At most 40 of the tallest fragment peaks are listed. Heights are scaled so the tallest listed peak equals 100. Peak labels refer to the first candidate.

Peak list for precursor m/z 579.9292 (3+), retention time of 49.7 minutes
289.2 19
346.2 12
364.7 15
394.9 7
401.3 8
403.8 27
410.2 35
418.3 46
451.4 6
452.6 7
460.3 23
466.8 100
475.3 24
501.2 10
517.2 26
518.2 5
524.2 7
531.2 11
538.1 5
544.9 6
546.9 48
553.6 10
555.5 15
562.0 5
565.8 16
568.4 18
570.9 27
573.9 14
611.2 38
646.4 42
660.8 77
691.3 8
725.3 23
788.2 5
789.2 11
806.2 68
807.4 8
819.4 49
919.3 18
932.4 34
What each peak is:
289.2 y2
418.3 y3
517.2 y4
646.4 y5
806.2 y6
403.8 y6 2+
919.3 y7
460.3 y7 2+
524.2 y8 2+
531.2 b3
691.3 b4
346.2 b4 2+
819.4 b5
932.4 b6
466.8 b6 2+
546.9 b7 2+
611.2 b8 2+
660.8 b9 2+
725.3 b10 2+
401.3 y3-NH3
451.4 y7-H2O 2+
518.2 y4 isotope
807.4 y6 isotope
Matches:
- (tmt)-GDEC(cam)QLC(cam)EVENR (confident, 99%)
Modifications: a TMT 6/10/11-plex tag on the N-terminus, carbamidomethylation on C4 and carbamidomethylation on C7
Mass error: -0.2 ppm
Matched intensity: 75%
Cleavages seen: 8 of 11
Measured neutral mass: 1736.766 Da
Residues the ladder does not order: G1-E3, N11-R12

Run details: In terms of species, the sample is from Mus musculus. Peptides were produced with trypsin as the protease. Fragmented using CID. Fragments were measured at unit resolution, so match them within 0.5 m/z.